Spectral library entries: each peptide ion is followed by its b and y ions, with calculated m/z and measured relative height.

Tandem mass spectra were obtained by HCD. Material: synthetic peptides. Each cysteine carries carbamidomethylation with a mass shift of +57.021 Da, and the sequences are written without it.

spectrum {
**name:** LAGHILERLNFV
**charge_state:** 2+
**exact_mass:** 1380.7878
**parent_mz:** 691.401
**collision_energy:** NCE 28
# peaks
185.128	6 <b2>
265.155	15 <y2>
379.209	64 <b4>
445.764	5 <b8 2+>
492.293	49 <b5>
502.306	9 <b9 2+>
559.327	84 <b10 2+>
570.830	32 <y9 2+>
599.341	68 <y10 2+>
605.377	16 <b6>
632.862	100 <b11 2+>
634.859	35 <y11 2+>
648.383	11 <y5>
734.420	9 <b7>
777.425	26 <y6>
890.521	90 <b8>
1003.605	68 <b9>
1117.648	12 <b10>
1197.674	12 <y10>
}

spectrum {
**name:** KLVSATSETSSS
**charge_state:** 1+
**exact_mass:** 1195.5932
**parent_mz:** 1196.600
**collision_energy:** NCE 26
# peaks
341.255	7 <b3>
428.287	12 <b4>
499.324	41 <b5>
600.372	51 <b6>
687.404	30 <b7>
816.446	100 <b8>
856.353	30 <y9>
917.494	92 <b9>
955.421	10 <y10>
1004.526	68 <b10>
1091.558	77 <b11>
}

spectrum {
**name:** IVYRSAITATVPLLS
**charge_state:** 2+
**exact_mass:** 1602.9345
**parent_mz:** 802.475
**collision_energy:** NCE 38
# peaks
213.160	20 <b2>
219.134	45 <y2>
332.218	8 <y3>
376.223	2 <b3>
429.271	77 <y4>
452.766	11 <b8 2+>
488.285	2 <b9 2+>
528.339	2 <y5>
532.324	14 <b4>
538.809	8 <b10 2+>
619.356	5 <b5>
690.393	23 <b6>
803.477	59 <b7>
904.525	21 <b8>
975.562	29 <b9>
1076.610	100 <b10>
1175.678	87 <b11>
1385.815	12 <b13>
}

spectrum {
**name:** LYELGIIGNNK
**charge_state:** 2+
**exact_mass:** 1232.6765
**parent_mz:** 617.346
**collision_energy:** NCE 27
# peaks
147.113	2 <y1>
261.156	4 <y2>
277.155	61 <b2>
375.199	5 <y3>
406.197	58 <b3>
432.220	39 <y4>
479.272	2 <y9 2+>
519.281	10 <b4>
545.304	46 <y5>
560.803	7 <y10 2+>
576.303	13 <b5>
658.388	17 <y6>
689.387	14 <b6>
715.410	100 <y7>
802.471	3 <b7>
828.494	57 <y8>
957.536	92 <y9>
1120.600	14 <y10>
}

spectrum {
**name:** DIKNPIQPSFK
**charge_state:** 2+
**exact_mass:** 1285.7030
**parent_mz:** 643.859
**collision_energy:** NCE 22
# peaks
147.113	5 <y1>
229.118	6 <b2>
294.181	5 <y2>
357.213	23 <b3>
381.213	2 <y3>
465.756	3 <y8 2+>
471.256	53 <b4>
478.266	52 <y4>
529.803	100 <y9 2+>
568.309	1 <b5>
586.345	76 <y10 2+>
606.325	9 <y5>
681.393	6 <b6>
719.409	4 <y6>
809.452	20 <b7>
816.461	88 <y7>
930.504	64 <y8>
993.536	2 <b9>
1058.599	8 <y9>
1140.605	2 <b10>
}

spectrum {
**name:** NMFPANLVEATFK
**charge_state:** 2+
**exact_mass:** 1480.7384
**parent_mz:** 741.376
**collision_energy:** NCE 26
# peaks
147.113	2 <y1>
246.091	34 <b2>
393.159	55 <b3>
466.266	2 <y4>
545.301	19 <y10 2+>
595.309	3 <y5>
618.835	33 <y11 2+>
694.377	4 <y6>
807.461	2 <y7>
921.504	4 <y8>
992.541	4 <y9>
1089.594	100 <y10>
1236.662	16 <y11>
}

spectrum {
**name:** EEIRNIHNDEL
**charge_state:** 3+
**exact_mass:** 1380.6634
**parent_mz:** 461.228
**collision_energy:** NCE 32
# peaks
132.102	62 <y1>
259.092	7 <b2>
446.735	16 <b7 2+>
503.757	18 <b8 2+>
528.278	4 <b4>
561.270	100 <b9 2+>
625.792	25 <b10 2+>
642.321	11 <b5>
755.405	31 <b6>
892.464	11 <b7>
}

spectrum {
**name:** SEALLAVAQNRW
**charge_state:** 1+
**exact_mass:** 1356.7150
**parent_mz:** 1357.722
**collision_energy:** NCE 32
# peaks
288.119	25 <b3>
361.198	15 <y2>
401.203	23 <b4>
475.241	18 <y3>
514.287	30 <b5>
585.324	53 <b6>
674.337	25 <y5>
684.393	29 <b7>
755.430	18 <b8>
844.442	22 <y7>
1141.648	100 <y10>
1153.632	37 <b11>
}

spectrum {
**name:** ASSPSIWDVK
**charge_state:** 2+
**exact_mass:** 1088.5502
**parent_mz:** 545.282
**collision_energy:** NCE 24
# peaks
147.113	7 <y1>
159.076	14 <b2>
246.108	2 <b3>
246.181	39 <y2>
361.208	5 <y3>
422.732	100 <y7 2+>
466.248	81 <y8 2+>
547.287	16 <y4>
660.372	7 <y5>
747.404	18 <y6>
844.456	84 <y7>
931.488	33 <y8>
1018.520	5 <y9>
}

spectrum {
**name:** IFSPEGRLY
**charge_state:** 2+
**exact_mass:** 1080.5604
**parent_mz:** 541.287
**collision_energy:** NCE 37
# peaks
182.081	6 <y1>
261.160	41 <b2>
295.165	4 <y2>
348.192	6 <b3>
367.695	64 <y6 2+>
411.211	3 <y7 2+>
451.266	3 <y3>
508.288	61 <y4>
637.330	47 <y5>
734.383	83 <y6>
787.410	1 <b7>
821.415	100 <y7>
968.484	25 <y8>
}

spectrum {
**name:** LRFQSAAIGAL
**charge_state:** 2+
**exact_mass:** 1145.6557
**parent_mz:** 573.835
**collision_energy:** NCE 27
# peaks
132.102	49 <y1>
203.139	29 <y2>
260.160	25 <y3>
270.192	2 <b2>
352.198	5 <b6 2+>
373.245	15 <y4>
387.716	21 <b7 2+>
417.261	2 <b3>
444.259	14 <b8 2+>
472.769	49 <b9 2+>
508.288	8 <b10 2+>
545.319	9 <b4>
602.351	3 <y7>
632.352	4 <b5>
703.389	17 <b6>
774.426	95 <b7>
887.510	100 <b8>
944.531	79 <b9>
1015.568	45 <b10>
}

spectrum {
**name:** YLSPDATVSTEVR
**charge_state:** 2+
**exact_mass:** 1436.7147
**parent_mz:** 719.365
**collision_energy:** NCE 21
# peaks
175.119	1 <y1>
274.187	4 <y2>
277.155	36 <b2>
364.187	37 <b3>
403.230	1 <y3>
504.278	2 <y4>
537.775	67 <y10 2+>
576.266	2 <b5>
581.291	100 <y11 2+>
591.310	10 <y5>
637.833	3 <y12 2+>
647.304	4 <b6>
690.378	7 <y6>
748.351	2 <b7>
791.426	10 <y7>
847.420	3 <b8>
862.463	4 <y8>
977.490	3 <y9>
1074.543	49 <y10>
1161.575	36 <y11>
}